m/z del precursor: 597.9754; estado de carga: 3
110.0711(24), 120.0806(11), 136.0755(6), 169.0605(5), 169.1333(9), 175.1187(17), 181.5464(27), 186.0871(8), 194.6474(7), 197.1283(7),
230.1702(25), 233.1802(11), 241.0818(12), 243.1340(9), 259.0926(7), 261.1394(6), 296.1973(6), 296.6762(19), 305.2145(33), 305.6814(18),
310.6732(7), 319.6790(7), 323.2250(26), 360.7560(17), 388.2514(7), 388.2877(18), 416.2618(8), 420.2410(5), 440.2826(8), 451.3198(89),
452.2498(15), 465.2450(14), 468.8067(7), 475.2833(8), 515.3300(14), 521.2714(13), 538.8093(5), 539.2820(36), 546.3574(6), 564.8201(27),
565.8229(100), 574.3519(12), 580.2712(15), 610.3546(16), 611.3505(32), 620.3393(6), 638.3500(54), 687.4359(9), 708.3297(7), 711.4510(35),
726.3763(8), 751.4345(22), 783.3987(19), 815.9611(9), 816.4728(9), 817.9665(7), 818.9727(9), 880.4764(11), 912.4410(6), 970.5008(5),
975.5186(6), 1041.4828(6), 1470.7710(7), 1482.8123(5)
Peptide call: (+304.21)-M(+15.99)SVIEEGDC(+57.02)K(+304.21)
Probability: 0.99
Cleavages seen: 9 of 9 | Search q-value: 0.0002 | Protein match: Glycogen phosphorylase, brain form (Pygb, Q8CI94) | Protein positions: 429-438 | Organism: Mus musculus | Residues whose order the peaks leave open: none
Annotated peaks:
110.0711(24) = unknown, 120.0806(11) = unknown, 136.0755(6) = unknown, 169.0605(5) = unknown, 169.1333(9) = unknown, 175.1187(17) = unknown, 181.5464(27) = unknown, 186.0871(8) = unknown, 194.6474(7) = unknown, 197.1283(7) = unknown,
230.1702(25) = unknown, 233.1802(11) = unknown, 241.0818(12) = unknown, 243.1340(9) = unknown, 259.0926(7) = unknown, 261.1394(6) = unknown, 296.1973(6) = unknown, 296.6762(19) = unknown, 305.2145(33) = cleaved tag, 305.6814(18) = unknown,
310.6732(7) = unknown, 319.6790(7) = unknown, 323.2250(26) = unknown, 360.7560(17) = unknown, 388.2514(7) = unknown, 388.2877(18) = unknown, 416.2618(8) = unknown, 420.2410(5) = unknown, 440.2826(8) = unknown, 451.3198(89) = y(1),
452.2498(15) = b(1), 465.2450(14) = unknown, 468.8067(7) = unknown, 475.2833(8) = b(2)-CH4SO, 515.3300(14) = unknown, 521.2714(13) = b(2)-H2O, 538.8093(5) = unknown, 539.2820(36) = b(2), 546.3574(6) = unknown, 564.8201(27) = unknown,
565.8229(100) = unknown, 574.3519(12) = b(3)-CH4SO, 580.2712(15) = unknown, 610.3546(16) = a(3), 611.3505(32) = y(2), 620.3393(6) = b(3)-H2O, 638.3500(54) = b(3), 687.4359(9) = b(4)-CH4SO, 708.3297(7) = unknown, 711.4510(35) = unknown,
726.3763(8) = y(3), 751.4345(22) = b(4), 783.3987(19) = y(4), 815.9611(9) = unknown, 816.4728(9) = b(5)-CH4SO, 817.9665(7) = unknown, 818.9727(9) = unknown, 880.4764(11) = b(5), 912.4410(6) = y(5), 970.5008(5) = unknown,
975.5186(6) = unknown, 1041.4828(6) = y(6), 1470.7710(7) = unknown, 1482.8123(5) = unknown

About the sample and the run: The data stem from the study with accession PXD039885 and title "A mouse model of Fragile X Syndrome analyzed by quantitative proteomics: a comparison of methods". The biological material was derived from Mus musculus. enzyme=trypsin. Note that the data were acquired on Orbitrap Eclipse with HCD fragmentation.